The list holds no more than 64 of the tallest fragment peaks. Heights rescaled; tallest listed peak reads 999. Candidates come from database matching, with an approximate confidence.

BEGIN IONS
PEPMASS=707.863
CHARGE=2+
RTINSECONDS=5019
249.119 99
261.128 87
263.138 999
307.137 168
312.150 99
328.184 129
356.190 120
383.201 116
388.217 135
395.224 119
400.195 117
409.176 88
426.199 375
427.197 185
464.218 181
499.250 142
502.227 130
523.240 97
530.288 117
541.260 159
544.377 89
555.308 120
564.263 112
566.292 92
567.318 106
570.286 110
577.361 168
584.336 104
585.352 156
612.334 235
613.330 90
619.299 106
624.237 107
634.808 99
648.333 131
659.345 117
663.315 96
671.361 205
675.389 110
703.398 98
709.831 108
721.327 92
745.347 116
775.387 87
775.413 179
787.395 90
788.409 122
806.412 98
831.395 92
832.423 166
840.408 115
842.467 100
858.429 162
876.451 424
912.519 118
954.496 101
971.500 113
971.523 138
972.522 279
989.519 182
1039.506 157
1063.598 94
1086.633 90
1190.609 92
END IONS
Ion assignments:
263.138 → y(2)
426.199 → y(3)
499.250 → b(5)
541.260 → int(YTLY)
584.336 → a(6)
612.334 → b(6)
775.387 → b(7)
858.429 → b(8)-H2O
876.451 → b(8)
971.523 → b(9)-H2O
972.522 → b(9)-NH3
989.519 → b(9)
Best hit: LAQEGIYTLYPF
Conf.: 0.99
Modified residues: none; Bond coverage: 6 of 11; Protein: RNA cytosine C(5)-methyltransferase NSUN2 (NSUN2, Q08J23); Location: 603-614; Species: Homo sapiens; Measured neutral mass: 1413.711 Da; Cleavage: one end was not made by the enzyme; Order not shown by the fragments: L1-G5, P11-F12

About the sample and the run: Source organism: Homo sapiens. Conditions of this sample: material: esophagogastric junction tissue. Proteolysis was carried out with trypsin. The experiment used autoflex as its mass spectrometer.